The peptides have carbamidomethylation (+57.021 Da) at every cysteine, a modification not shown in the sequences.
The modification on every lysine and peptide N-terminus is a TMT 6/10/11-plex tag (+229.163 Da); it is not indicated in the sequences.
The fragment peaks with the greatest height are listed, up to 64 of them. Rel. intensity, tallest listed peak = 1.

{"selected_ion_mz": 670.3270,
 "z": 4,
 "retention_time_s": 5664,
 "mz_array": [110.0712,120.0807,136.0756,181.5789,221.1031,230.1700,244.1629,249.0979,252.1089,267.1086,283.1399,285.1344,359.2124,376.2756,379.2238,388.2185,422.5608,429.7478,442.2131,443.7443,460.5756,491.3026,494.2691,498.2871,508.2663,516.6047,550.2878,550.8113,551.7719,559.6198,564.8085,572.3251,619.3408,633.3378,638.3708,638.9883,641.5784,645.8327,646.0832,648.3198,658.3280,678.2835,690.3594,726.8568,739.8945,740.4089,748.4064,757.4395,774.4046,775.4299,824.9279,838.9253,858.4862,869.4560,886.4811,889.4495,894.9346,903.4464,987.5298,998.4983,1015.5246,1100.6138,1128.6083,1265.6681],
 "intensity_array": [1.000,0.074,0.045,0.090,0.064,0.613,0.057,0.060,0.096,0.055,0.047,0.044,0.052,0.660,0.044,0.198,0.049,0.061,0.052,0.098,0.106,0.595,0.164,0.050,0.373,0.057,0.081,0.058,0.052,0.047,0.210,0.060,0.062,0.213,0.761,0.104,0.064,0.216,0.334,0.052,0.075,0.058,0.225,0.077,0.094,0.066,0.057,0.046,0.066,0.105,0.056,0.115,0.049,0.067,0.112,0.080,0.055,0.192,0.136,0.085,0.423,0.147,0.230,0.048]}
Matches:
1. RELEEEIHNVS[Phospho]EEHFDK 99%
Monoisotopic mass: 2677.2791 Da
Intensity explained: 84%
Bond coverage: 11 of 16
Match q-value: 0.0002
Precursor neutral mass: 2677.279 Da
Peak assignments: 110.0712 = immonium H | 638.3708 = y3 | 376.2756 = y1 | 230.1700 = whole tag | 491.3026 = y2 | 1015.5246 = b6 | 508.2663 = b6 2+ | 646.0832 = prec-H3PO4 4+ 13C | 1128.6083 = b7 | 690.3594 = b9 2+ | 645.8327 = prec-H3PO4 4+ | 633.3378 = b8 2+ | 564.8085 = b7 2+ | 388.2185 = y4 2+ | 903.4464 = b13-H3PO4 2+ | 1100.6138 = a7 | 987.5298 = a6 | 838.9253 = b12-H3PO4 2+ | 886.4811 = b5 | 460.5756 = b9 3+ | 775.4299 = y4 | 443.7443 = b5 2+ | 252.1089 = internal HN | 739.8945 = b10 2+ | 998.4983 = b6-NH3 | 726.8568 = y10-H3PO4 2+ | 658.3280 = y9-H3PO4 2+ | 120.0807 = immonium F | 869.4560 = b5-NH3 | 740.4089 = b4-NH3 | 774.4046 = b11-H3PO4 2+ | 249.0979 = internal EH-H2O | 267.1086 = internal EH | 551.7719 = y7-H3PO4 2+ | 498.2871 = b2-NH3 | 858.4862 = a5 | 422.5608 = b8 3+ | 1265.6681 = b8 | 757.4395 = b4 | 379.2238 = b4 2+ | 285.1344 = internal HF

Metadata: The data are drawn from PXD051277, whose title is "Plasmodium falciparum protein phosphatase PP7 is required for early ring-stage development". This sample is of Plasmodium falciparum 3D7 origin. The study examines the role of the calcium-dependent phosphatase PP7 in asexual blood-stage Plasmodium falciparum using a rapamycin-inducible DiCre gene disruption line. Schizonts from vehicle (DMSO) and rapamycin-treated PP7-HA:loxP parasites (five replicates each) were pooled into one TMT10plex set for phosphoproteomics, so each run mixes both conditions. Conditions of this sample: strain: 3D7 DiCre PP7-HA:loxP; material: schizonts (saponin-lysed parasite pellet); medium: RPMI 1640 with Albumax II in human erythrocytes; extract: SMOAC phosphopeptide enrichment, basic reversed-phase fractionation; tmt channels: vehicle (DMSO) vs rapamycin-induced PP7 disruption, 5 each; fraction: fraction 4. Protease used: trypsin. Data were collected with HCD fragmentation on Orbitrap Eclipse.